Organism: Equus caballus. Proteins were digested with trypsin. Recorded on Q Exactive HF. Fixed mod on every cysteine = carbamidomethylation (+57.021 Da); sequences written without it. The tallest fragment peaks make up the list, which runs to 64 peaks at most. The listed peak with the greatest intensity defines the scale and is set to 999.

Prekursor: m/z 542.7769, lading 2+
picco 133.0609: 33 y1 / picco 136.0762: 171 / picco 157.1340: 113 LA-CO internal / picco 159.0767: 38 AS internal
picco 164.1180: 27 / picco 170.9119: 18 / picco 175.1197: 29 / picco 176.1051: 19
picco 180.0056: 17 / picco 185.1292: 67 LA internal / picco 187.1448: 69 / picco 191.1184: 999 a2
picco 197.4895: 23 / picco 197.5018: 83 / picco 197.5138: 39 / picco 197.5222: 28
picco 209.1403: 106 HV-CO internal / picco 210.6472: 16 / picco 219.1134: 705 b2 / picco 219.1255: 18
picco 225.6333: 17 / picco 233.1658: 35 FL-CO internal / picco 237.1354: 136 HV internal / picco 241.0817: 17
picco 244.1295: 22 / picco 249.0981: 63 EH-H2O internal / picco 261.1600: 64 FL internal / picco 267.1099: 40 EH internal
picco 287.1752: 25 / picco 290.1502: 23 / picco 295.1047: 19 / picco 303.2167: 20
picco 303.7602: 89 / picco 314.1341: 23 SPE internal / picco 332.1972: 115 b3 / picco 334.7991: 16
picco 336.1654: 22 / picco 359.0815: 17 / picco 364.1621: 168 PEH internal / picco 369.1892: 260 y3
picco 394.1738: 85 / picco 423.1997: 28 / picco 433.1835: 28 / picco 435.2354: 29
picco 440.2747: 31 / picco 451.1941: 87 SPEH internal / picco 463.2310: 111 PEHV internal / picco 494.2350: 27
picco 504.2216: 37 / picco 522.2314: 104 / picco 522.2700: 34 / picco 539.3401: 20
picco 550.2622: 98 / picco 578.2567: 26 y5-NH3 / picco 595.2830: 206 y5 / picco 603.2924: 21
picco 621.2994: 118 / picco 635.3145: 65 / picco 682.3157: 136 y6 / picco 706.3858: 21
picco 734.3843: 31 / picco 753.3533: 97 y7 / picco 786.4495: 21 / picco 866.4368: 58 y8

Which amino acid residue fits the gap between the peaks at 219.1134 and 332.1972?
They sit 113.0838 apart, and that matches leucine or isoleucine (L/I) (residue mass 113.0841).

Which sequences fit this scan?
{"AFLASPEHVN": 0.99}

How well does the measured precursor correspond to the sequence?
m/z calculated: 542.7747. Resulting error: +4.0 ppm.